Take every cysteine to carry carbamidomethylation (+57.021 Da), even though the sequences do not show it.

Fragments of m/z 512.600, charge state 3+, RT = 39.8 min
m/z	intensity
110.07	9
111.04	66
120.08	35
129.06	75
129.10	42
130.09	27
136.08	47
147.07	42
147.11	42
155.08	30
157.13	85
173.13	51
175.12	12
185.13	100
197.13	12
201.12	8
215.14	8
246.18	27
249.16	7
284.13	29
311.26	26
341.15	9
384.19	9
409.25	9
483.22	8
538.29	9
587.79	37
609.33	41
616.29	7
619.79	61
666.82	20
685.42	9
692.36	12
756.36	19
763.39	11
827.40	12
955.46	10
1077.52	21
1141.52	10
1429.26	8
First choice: ALLPGEGAAM(ox)AEYVK
Match confidence: confident
Modifications: oxidation on M10; Molecular formula: C68H110N16O22S; Observed mass: 1534.778 Da; Order not shown by the fragments: A1-L2, G5-E6, G7-A8
Ions assigned: {"b2": 185.13, "a2": 157.13, "y12 2+": 619.79, "imm(Y)": 136.08, "y1-H2O": 129.10, "y1": 147.11, "y5": 609.33, "int(PG)": 155.08, "int(PGE)": 284.13, "y1-NH3": 130.09, "y2": 246.18, "y11-CH4SO": 1077.52, "y6": 756.36, "y7": 827.40, "y6-CH4SO": 692.36, "y11": 1141.52, "y9": 955.46, "int(PGEG)": 341.15, "y4": 538.29, "y3": 409.25, "int(PGEGAA)": 483.22}

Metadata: Species of origin: Homo sapiens. Precursors were fragmented using HCD.